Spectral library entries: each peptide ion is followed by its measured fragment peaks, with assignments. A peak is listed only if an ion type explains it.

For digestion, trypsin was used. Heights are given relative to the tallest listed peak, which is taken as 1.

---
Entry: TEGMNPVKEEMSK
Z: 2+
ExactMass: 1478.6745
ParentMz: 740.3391
peak_list:
  288.116: 0.03  # b3
  365.179: 0.01  # y3
  533.192: 0.01  # b5
  623.267: 0.02  # y5
  731.332: 0.03  # prec-18^2
  751.363: 0.01  # y6
  947.485: 0.04  # y8
  1061.526: 0.03  # y9
  1249.581: 0.05  # y11
  1378.632: 0.01  # y12
  1479.672: 1.00  # prec
Posterior probability: 99%

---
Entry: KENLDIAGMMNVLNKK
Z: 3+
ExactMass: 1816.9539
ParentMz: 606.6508
peak_list:
  383.707: 0.14  # b7-18^2
  389.252: 0.18  # y3
  441.246: 0.17  # internal NVLN
  502.330: 0.56  # y4
  600.287: 1.00  # b5
  600.984: 0.30  # prec-17^3
  685.386: 0.11  # a6
  696.356: 0.13  # b6-17
  713.378: 0.63  # b6
  715.446: 0.42  # y6
  756.416: 0.16  # a7
  766.410: 0.14  # b7-18
  784.420: 0.17  # b7
  841.437: 0.62  # b8
  845.426: 0.26  # y15^2
  846.476: 0.21  # y7
  972.476: 0.22  # b9
  977.513: 0.43  # y8
Posterior probability: 99%

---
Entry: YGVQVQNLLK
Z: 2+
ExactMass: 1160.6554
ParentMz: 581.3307
peak_list:
  221.093: 0.15  # b2
  285.151: 0.10  # internal GVQ
  320.154: 0.17  # b3
  342.172: 0.07  # internal VQN
  373.273: 0.10  # y3
  384.219: 0.07  # internal GVQV
  420.219: 0.10  # a4
  421.754: 0.08  # y7^2
  431.186: 0.12  # b4-17
  448.214: 0.22  # b4
  487.319: 0.27  # y4
  530.248: 0.08  # b5-17
  572.323: 0.06  # prec-18^2
  572.816: 0.07  # prec-17^2
  573.314: 0.08  # prec-17^2 isotope
  598.351: 0.13  # y5-17
  615.377: 0.65  # y5
  714.445: 1.00  # y6
  772.351: 0.08  # b7-17
  789.386: 0.06  # b7
  825.479: 0.28  # y7-17
  842.506: 0.84  # y7
  902.466: 0.08  # b8
  941.576: 0.15  # y8
  981.572: 0.10  # y9-17
  998.601: 0.28  # y9
  1161.650: 0.66  # prec
Posterior probability: 99%

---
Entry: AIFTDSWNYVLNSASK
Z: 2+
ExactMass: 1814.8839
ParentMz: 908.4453
peak_list:
  273.115: 0.03  # internal NSA
  305.175: 0.04  # y3
  332.191: 0.20  # b3
  364.147: 0.05  # internal FTD
  392.206: 0.15  # y4
  415.227: 0.06  # b4-18
  433.238: 0.11  # b4
  477.233: 0.04  # internal IFTD
  506.251: 0.23  # y5
  530.256: 0.33  # b5-18
  548.263: 0.15  # b5
  617.279: 0.10  # b6-18
  619.335: 0.48  # y6
  635.300: 0.12  # b6
  718.403: 0.30  # y7
  742.845: 0.13  # y13^2
  821.387: 0.07  # b7
  881.468: 0.21  # y8
  995.513: 0.31  # y9
  1098.479: 0.07  # b9
  1181.584: 0.07  # y10
  1613.745: 0.22  # y14-18
  1631.760: 0.64  # y14
  1744.855: 0.08  # y15
  1815.881: 1.00  # prec
Posterior probability: 99%

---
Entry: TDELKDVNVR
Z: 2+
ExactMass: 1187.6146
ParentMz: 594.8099
peak_list:
  217.078: 0.01  # b2
  346.119: 0.08  # b3
  388.229: 0.02  # y3
  422.247: 0.02  # y7^2
  459.200: 0.02  # b4
  487.290: 0.04  # y4
  585.301: 0.03  # y5-17
  602.319: 0.09  # y5
  702.325: 0.02  # b6
  730.413: 0.14  # y6
  801.396: 0.02  # b7
  843.494: 0.04  # y7
  954.524: 0.02  # y8-18
  972.537: 0.06  # y8
  1087.569: 0.03  # y9
  1188.609: 1.00  # prec
Posterior probability: 99%